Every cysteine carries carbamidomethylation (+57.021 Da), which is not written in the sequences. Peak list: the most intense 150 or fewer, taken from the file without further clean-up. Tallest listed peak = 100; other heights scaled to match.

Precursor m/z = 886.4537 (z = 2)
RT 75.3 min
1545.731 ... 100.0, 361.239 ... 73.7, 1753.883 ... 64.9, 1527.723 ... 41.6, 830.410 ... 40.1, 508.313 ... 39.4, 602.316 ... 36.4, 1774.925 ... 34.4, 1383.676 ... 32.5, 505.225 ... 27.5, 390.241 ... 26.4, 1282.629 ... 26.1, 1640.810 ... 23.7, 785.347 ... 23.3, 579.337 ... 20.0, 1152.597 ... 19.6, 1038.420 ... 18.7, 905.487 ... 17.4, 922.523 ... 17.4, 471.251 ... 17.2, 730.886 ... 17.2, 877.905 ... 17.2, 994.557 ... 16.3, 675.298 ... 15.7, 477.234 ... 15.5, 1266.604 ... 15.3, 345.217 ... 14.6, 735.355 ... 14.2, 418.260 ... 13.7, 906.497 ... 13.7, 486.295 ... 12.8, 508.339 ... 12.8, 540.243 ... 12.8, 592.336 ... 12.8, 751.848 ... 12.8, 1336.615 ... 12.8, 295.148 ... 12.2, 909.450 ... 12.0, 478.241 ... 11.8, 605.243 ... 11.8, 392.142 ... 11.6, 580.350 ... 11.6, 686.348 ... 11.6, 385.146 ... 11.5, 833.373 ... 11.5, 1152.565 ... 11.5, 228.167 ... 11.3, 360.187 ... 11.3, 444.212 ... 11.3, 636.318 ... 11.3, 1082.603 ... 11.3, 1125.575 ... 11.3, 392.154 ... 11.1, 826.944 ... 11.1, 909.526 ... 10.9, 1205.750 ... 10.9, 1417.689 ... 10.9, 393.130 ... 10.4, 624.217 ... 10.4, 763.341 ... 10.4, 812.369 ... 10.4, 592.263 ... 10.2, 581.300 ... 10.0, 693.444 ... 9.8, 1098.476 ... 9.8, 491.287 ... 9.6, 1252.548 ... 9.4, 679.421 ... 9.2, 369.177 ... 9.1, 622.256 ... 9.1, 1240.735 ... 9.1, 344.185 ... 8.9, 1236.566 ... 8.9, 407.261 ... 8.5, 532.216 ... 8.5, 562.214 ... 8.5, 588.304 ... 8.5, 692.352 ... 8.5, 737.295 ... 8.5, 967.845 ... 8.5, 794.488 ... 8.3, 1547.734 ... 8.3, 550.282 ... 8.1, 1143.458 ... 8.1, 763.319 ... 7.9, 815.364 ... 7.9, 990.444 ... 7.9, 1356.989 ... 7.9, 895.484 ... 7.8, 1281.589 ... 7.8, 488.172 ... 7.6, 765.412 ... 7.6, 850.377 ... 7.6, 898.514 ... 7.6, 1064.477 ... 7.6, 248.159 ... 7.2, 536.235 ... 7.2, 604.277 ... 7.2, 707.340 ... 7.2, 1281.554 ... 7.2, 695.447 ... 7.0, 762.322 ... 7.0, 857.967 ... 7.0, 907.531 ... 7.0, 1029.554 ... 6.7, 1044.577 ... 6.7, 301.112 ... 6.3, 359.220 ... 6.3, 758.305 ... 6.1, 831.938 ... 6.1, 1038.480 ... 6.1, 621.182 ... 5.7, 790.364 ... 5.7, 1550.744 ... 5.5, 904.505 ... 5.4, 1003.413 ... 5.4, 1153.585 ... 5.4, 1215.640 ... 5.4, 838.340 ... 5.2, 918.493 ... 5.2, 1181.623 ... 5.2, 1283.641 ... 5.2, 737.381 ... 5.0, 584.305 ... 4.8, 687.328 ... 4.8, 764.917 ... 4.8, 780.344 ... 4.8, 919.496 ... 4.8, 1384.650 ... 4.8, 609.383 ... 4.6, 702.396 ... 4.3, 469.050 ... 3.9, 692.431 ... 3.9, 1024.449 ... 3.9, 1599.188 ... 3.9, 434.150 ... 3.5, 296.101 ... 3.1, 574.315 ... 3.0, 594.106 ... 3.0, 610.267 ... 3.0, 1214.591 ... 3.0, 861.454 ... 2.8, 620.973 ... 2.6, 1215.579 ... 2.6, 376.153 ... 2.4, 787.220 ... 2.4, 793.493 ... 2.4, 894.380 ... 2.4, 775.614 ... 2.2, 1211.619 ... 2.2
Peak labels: y2 at 248.159, y3 at 361.239, b3 at 390.241, b4 at 491.287, y4 at 508.313, b5-18 at 602.316, y6 at 692.431, b6 at 735.355, y7 at 793.493, b7 at 850.377, y8-18 at 904.505, y8-17 at 905.487, y8-17 iso1 at 906.497, y8 at 922.523, y10 at 1152.565, y13-18 at 1527.723, y13 at 1545.731, y14-18 at 1640.810
Sequence: ILYTEDDETLAFLTK (prob. 99%)
Elemental formula: C81H126N16O28 | Bond coverage: 11 of 14 | Neutral mass: 1770.893 Da | Order taken from the database: L10-A11, T14-K15
Likely co-fragmented peptide: FEDLSTSSEVLFTGIK (2+), giving b3 at 392.142, b4 at 505.225, b5 at 592.263, b7 at 780.344

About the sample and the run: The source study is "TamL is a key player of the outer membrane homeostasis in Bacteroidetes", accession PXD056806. Sampled organism(s): Flavobacterium johnsoniae. Cleavage enzyme: trypsin. Mass spectrometer used: timsTOF Pro.